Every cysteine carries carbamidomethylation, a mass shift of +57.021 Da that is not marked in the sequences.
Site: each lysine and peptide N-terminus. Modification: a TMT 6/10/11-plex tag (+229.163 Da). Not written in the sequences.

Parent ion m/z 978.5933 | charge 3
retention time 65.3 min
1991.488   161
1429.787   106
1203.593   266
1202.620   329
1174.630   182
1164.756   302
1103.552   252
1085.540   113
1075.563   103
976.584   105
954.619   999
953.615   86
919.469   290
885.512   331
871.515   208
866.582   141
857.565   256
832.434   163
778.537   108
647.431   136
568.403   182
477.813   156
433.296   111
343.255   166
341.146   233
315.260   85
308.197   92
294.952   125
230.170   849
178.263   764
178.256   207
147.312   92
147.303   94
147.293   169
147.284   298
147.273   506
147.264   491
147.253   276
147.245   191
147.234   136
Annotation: 433.296 is y2 | 647.431 is y4 | 857.565 is y6 | 954.619 is y7 | 477.813 is y7²⁺ | 1164.756 is y9 | 866.582 is y12²⁺ | 343.255 is b1 | 832.434 is b7 | 919.469 is b8 | 1103.552 is b10 | 1202.620 is b11 | 885.512 is b14²⁺ | 1085.540 is b10-H2O | 315.260 is a1 | 1075.563 is a10 | 1174.630 is a11 | 308.197 is internal PLP | 568.403 is internal PLK | 778.537 is internal PLKPL | 230.170 is tag ion
Leading candidate: LGSGNSSSPSVPLKPLPPLTLGK
Match confidence: 90%
Modified residues: only the fixed ones
Elemental formula: C125[13C]12H232N29[15N]3O37
Theoretical neutral mass: 2932.7570 Da
Matched intensity: 54%
Measured neutral mass: 2932.758 Da

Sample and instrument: The sample was sourced from Cricetulus griseus. Conditions of this sample: tmt channels: CHO-K1-IgG cells, CHL-YN-IgG cells, lung tissue (triplicates); fraction: 23. Digested with trypsin. Precursors were fragmented using HCD; instrument: Orbitrap Fusion Lumos.